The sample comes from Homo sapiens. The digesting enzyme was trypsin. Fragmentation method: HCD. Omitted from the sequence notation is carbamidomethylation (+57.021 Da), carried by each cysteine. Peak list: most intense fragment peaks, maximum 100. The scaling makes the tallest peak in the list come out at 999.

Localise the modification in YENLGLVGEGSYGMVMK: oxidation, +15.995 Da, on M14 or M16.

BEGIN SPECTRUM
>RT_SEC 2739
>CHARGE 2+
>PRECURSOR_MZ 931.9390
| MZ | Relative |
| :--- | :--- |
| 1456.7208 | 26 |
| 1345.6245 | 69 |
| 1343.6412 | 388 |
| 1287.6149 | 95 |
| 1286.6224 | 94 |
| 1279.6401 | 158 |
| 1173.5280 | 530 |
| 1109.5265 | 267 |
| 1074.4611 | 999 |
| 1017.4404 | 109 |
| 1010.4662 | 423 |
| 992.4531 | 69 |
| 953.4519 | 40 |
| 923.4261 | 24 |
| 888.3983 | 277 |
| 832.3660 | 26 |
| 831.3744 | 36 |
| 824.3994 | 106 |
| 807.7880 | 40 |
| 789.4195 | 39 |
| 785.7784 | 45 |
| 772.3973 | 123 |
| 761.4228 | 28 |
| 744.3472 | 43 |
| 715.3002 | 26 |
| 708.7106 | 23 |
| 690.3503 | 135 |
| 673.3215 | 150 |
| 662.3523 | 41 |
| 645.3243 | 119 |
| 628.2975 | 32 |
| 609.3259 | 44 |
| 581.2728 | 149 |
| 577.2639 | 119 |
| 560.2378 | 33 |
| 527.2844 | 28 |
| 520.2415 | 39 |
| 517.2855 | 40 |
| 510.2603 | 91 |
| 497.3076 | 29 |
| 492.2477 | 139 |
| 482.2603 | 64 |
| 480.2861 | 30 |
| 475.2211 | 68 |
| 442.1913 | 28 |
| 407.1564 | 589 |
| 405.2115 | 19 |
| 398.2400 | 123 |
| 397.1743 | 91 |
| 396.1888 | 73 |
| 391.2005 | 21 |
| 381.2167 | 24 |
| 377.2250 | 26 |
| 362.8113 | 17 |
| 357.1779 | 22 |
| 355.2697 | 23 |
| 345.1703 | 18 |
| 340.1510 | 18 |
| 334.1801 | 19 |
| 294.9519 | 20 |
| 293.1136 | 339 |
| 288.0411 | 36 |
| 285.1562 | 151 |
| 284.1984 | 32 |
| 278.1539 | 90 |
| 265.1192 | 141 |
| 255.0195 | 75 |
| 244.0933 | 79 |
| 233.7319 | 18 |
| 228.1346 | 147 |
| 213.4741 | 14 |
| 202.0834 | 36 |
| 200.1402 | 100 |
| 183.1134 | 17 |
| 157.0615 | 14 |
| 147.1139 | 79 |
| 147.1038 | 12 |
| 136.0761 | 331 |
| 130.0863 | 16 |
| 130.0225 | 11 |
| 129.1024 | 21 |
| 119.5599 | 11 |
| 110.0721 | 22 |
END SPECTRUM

y2 at 278.1539 and y3 at 377.2250 can be matched with the modification on M14, but not with it on M16. Position of the modification: M14. Written out: YENLGLVGEGSYGM[+15.9949]VMK.

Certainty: very strong, 99%
Marked peaks:
ion	m/z
y1	147.1139
y2	278.1539
y3	377.2250
y5	581.2728
y6	744.3472
y7	831.3744
y8	888.3983
y9	1017.4404
y10	1074.4611
y11	1173.5280
y12	1286.6224
y13	1343.6412
y14	1456.7208
b2	293.1136
b3	407.1564
b4	520.2415
b5	577.2639
b6	690.3503
b7	789.4195
y1-H2O	129.1024
y1-NH3	130.0863
y5-CH4SO	517.2855
y8-CH4SO	824.3994
y10-CH4SO	1010.4662
y11-CH4SO	1109.5265
y13-CH4SO	1279.6401
b5-NH3	560.2378
b6-NH3	673.3215
b7-NH3	772.3973
a2	265.1192
a4	492.2477
a6	662.3523
a7	761.4228
parent-NH3++	923.4261
internal NL-CO	200.1402
internal NL	228.1346
internal EN	244.0933
internal LGL	284.1984
internal NLG	285.1562
internal ENL	357.1779
internal NLGL	398.2400
immonium Y	136.0761
y12 M+1	1287.6149